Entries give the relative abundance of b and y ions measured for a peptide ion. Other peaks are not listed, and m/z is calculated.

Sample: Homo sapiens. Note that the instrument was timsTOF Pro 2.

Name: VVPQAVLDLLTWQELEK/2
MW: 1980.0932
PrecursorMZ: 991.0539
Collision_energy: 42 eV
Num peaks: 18
296.197 43 b3
495.293 46 b5
518.282 4 y4
594.361 83 b6
646.341 33 y5
707.445 33 b7
822.472 26 b8
832.420 41 y6
933.468 100 y7
935.556 5 b9
1046.552 31 y8
1048.640 33 b10
1149.688 50 b11
1159.636 26 y9
1274.663 19 y10
1387.747 40 y11
1486.815 12 y12
1685.911 17 y14

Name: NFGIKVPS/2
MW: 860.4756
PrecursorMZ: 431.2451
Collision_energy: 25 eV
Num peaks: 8
262.119 100 b2
430.266 75 y4
432.224 91 b4
543.350 82 y5
560.319 60 b5
600.372 35 y6
659.388 83 b6
756.440 50 b7

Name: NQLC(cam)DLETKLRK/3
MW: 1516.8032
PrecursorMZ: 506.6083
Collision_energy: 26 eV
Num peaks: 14
243.109 41 b2
356.193 64 b3
416.298 24 y3
444.287 39 y7^2+
501.801 23 y8^2+
544.393 32 y4
581.816 100 y9^2+
638.358 35 y10^2+
645.441 38 y5
702.387 37 y11^2+
774.483 37 y6
887.567 4 y7
1002.594 14 y8
1162.625 18 y9

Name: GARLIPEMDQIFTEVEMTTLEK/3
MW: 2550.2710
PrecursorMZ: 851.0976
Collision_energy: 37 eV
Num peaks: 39
276.155 23 y2
389.239 39 y3
398.251 22 b4
434.739 25 b8^2+
490.287 31 y4
492.253 31 b9^2+
511.335 100 b5
556.282 53 b10^2+
590.792 33 y10^2+
591.335 29 y5
608.388 20 b6
612.824 67 b11^2+
664.326 31 y11^2+
686.358 15 b12^2+
720.868 28 y12^2+
722.375 34 y6
736.882 47 b13^2+
737.430 31 b7
784.897 30 y13^2+
801.403 30 b14^2+
850.937 16 b15^2+
851.418 49 y7
868.471 14 b8
915.459 44 b16^2+
950.486 31 y8
983.498 32 b9
1020.979 32 y17^2+
1079.529 32 y9
1111.556 54 b10
1134.063 11 y19^2+
1180.577 35 y10
1203.090 24 b21^2+
1224.641 53 b11
1327.645 47 y11
1371.709 21 b12
1440.729 9 y12
1472.757 2 b13
1568.788 15 y13
1601.799 11 b14

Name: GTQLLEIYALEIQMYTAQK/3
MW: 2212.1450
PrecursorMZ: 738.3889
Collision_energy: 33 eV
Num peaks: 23
275.171 43 y2
287.135 62 b3
400.219 30 b4
447.256 39 y4
491.755 100 y8^2+
513.303 44 b5
610.320 41 y5
642.346 45 b6
741.360 53 y6
755.430 23 b7
786.411 62 y13^2+
869.419 29 y7
907.474 11 y15^2+
918.493 27 b8
982.503 40 y8
989.530 27 b9
1102.614 10 b10
1111.545 39 y9
1224.629 49 y10
1231.657 39 b11
1295.666 13 y11
1344.741 23 b12
1458.730 19 y12

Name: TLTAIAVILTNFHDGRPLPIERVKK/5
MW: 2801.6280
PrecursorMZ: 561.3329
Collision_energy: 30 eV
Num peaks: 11
316.187 76 b3
571.345 51 b6
646.912 60 y11^2+
659.420 49 y5
670.413 69 b7
772.955 96 y13^2+
846.489 60 y14^2+
903.510 77 y15^2+
954.034 100 y16^2+
1010.576 67 y17^2+
1067.118 67 y18^2+

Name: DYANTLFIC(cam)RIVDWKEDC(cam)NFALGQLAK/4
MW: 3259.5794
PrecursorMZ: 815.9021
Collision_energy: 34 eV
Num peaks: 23
279.098 100 b2
315.203 96 y6^2+
350.135 69 b3
424.255 84 y8^2+
459.293 63 y4
464.178 73 b4
516.314 65 y5
565.225 34 b5
629.398 68 y6
678.309 44 b6
700.435 94 y7
747.375 59 y13^2+
840.414 96 y14^2+
847.504 41 y8
897.928 89 y15^2+
938.462 44 b8
947.462 15 y16^2+
1070.512 46 b17^2+
1121.577 61 y10
1207.549 31 b19^2+
1236.604 30 y11
1365.647 44 y12
1581.773 39 b13

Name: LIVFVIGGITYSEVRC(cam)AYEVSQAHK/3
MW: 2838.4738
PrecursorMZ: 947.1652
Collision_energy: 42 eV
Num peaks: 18
326.244 59 b3
473.312 27 b4
572.381 68 b5
674.825 39 y11^2+
685.465 46 b6
742.486 25 b7
799.508 44 b8
912.592 15 b9
913.928 38 y15^2+
964.452 34 y16^2+
1020.994 45 y17^2+
1049.505 41 y18^2+
1078.016 100 y19^2+
1134.557 46 y20^2+
1135.598 24 b20^2+
1184.092 27 y21^2+
1257.626 31 y22^2+
1307.160 4 y23^2+

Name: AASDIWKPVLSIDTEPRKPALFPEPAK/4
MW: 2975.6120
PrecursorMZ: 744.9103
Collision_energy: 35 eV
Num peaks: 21
230.114 82 b3
435.229 85 b8^2+
541.298 6 y5
541.306 45 b10^2+
644.304 37 b6
675.898 27 y12^2+
688.366 42 y6
740.420 72 y13^2+
772.399 15 b7
790.943 57 y14^2+
848.457 54 y15^2+
872.488 8 y8
904.999 65 y16^2+
948.515 69 y17^2+
968.520 100 b9
1005.057 64 y18^2+
1081.604 46 b10
1103.118 29 y20^2+
1168.636 35 b11
1253.736 12 y11
1580.880 28 y14

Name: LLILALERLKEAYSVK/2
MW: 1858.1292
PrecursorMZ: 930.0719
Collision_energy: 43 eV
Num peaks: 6
333.213 71 y3
496.277 75 y4
696.356 100 y6
766.507 51 b7
1093.636 9 y9
1163.787 76 b10